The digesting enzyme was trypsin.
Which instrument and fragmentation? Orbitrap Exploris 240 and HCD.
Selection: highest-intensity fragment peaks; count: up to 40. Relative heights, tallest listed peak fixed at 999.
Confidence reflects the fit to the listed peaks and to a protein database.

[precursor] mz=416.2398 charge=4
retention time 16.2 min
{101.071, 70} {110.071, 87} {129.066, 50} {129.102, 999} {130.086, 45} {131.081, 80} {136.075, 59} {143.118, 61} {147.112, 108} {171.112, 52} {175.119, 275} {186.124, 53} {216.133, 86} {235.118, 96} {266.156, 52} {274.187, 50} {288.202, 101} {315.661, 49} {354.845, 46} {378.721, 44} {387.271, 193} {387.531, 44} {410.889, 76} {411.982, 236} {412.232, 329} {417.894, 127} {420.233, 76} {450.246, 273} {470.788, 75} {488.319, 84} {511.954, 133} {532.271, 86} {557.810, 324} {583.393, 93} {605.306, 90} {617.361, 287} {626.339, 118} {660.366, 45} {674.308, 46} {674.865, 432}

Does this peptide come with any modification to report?
Yes. To be listed: propionamide on C6.

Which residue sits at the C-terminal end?
The residue is arginine (R).

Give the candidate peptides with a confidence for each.
KGKPHC[Propionamide]SRNPVLVR
Conf.: high, 90%

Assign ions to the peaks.
175.119 -> y1, 274.187 -> y2, 387.271 -> y3, 583.393 -> y5, 470.788 -> y8++, 557.810 -> y9++, 626.339 -> y10++, 417.894 -> y10+++, 674.865 -> y11++, 450.246 -> y11+++, 511.954 -> y13+++, 186.124 -> b2, 266.156 -> b5-NH3++, 411.982 -> precursor-NH3++++, 235.118 -> internal-PH, 420.233 -> internal-GKPH, 110.071 -> imm. H, 412.232 -> precursor-NH3++++ 13C

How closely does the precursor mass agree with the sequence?
The expected m/z is 416.2400, making the error -0.4 ppm.

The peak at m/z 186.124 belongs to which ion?
m/z 186.124 is b2: the first 2 residues (KG), charge 1+.

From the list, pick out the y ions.
y1, y2, y3, y5, y8, y9, y10, y11 and y13.

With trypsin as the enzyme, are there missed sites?
missed=2; after K1 and R8.